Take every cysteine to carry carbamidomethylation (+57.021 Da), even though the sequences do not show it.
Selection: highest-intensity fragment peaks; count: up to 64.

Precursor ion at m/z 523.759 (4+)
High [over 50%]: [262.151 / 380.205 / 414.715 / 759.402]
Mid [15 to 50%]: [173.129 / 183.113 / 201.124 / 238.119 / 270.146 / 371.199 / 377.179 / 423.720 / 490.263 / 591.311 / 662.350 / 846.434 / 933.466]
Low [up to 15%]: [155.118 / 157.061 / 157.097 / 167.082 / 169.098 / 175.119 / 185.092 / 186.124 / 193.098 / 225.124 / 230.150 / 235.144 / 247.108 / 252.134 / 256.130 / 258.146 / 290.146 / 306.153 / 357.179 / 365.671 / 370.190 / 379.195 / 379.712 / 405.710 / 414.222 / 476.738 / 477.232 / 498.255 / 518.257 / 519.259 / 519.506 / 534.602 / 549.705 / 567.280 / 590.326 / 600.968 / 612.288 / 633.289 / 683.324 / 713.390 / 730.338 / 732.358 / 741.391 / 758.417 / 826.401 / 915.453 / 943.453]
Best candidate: QYSIHVNQYTKPDENQK, 90%
Modifications: none | Calculated monoisotopic mass: 2091.0021 Da | Matched intensity: 6% | Bond coverage: 6 of 16 | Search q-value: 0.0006 | Residues the ladder does not order: Q1-Y2, S3-H5, V6-Y9, T10-K11, E14-K17
Peaks accounted for: 258.146 [y2-NH3] | 306.153 [b5-H2O^2+] | 365.671 [y6^2+] | 476.738 [b8-H2O^2+] | 477.232 [b8-NH3^2+] | 518.257 [y4] | 519.259 [p-H2O^4+] | 519.506 [p-NH3^4+] | 567.280 [b9^2+] | 600.968 [y15^3+] | 612.288 [b5-NH3] | 633.289 [y5] | 730.338 [y6] | 732.358 [y12^2+]

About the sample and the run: Conditions of this sample: organism: Plasmodium falciparum; strain: NF54; extract: streptavidin pull-down of biotinylated proteins; method: nanoLC-MS/MS Orbitrap Exploris 480 DDA positive mode. Proteolytic enzyme: trypsin. Fragmentation by HCD.